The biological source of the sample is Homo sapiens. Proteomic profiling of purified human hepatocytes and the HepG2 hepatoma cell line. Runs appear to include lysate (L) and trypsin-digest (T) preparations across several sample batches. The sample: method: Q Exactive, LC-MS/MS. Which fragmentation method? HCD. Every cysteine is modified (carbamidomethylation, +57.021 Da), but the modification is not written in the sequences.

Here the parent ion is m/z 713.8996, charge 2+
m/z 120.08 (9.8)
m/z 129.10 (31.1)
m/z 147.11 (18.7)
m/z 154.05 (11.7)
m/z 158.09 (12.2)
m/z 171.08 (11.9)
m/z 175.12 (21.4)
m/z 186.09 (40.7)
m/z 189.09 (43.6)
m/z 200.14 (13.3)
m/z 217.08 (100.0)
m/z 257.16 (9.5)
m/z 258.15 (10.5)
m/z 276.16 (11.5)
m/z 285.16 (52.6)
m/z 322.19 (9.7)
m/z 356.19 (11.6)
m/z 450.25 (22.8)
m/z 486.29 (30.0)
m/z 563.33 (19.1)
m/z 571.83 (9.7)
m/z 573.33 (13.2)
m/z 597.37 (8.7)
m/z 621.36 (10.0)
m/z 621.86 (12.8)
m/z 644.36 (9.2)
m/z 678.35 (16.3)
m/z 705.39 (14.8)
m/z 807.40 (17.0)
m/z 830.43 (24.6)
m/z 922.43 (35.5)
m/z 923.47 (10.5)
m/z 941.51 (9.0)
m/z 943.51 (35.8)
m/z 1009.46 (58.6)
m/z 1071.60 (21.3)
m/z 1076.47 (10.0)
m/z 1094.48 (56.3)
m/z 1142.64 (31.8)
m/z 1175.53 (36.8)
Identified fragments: 129.10 y1-H2O, 147.11 y1, 158.09 a2, 186.09 b2, 200.14 int(AK), 257.16 a3, 258.15 y2-H2O, 276.16 y2, 285.16 b3, 356.19 b4, 486.29 y4, 571.83 y11²⁺, 573.33 y5, 597.37 b6, 621.36 y12²⁺, 621.86 y12²⁺ iso1, 644.36 y6, 705.39 p-NH3²⁺, 830.43 y8, 941.51 b10, 943.51 y9, 1071.60 y10, 1142.64 y11
Matches:
* NAVAKIDAASPLEK 0.99
Modified residues: none | Bond coverage: 10 of 13 | Precursor neutral mass: 1425.785 Da